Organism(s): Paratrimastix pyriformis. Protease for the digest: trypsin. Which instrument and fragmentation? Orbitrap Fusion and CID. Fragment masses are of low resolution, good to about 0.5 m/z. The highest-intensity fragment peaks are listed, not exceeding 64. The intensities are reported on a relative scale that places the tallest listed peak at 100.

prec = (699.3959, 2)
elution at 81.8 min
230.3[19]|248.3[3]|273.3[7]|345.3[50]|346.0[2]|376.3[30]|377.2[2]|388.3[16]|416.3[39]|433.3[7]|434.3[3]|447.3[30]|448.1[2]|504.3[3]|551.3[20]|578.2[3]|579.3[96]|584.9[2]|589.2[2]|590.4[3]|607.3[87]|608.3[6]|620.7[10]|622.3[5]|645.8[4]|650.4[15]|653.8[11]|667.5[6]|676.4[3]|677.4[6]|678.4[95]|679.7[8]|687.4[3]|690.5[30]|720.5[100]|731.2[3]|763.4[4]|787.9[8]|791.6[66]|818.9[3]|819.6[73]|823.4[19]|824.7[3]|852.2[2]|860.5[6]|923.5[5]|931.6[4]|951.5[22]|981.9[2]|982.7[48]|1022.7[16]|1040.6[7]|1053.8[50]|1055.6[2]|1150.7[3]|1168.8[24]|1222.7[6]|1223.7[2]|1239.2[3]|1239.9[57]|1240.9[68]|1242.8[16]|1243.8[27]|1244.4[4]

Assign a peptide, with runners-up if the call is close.
[TMT6plex]-DAYVIC[Carbamidomethyl]AK[TMT6plex]
Confidence: very high
Other candidates: none close

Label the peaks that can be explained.
mz,ion
345.3,b1
376.3,y1
377.2,y1 iso1
388.3,a2
416.3,b2
447.3,y2
551.3,a3
579.3,b3
590.4,y3-NH3
607.3,y3
608.3,y3 iso1
650.4,a4
678.4,b4
690.5,prec-H2O++
720.5,y4
791.6,b5
819.6,y5
951.5,b6
982.7,y6
1022.7,b7
1053.8,y7

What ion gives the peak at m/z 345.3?
m/z 345.3 = b1; the first residue (D), charge 1+.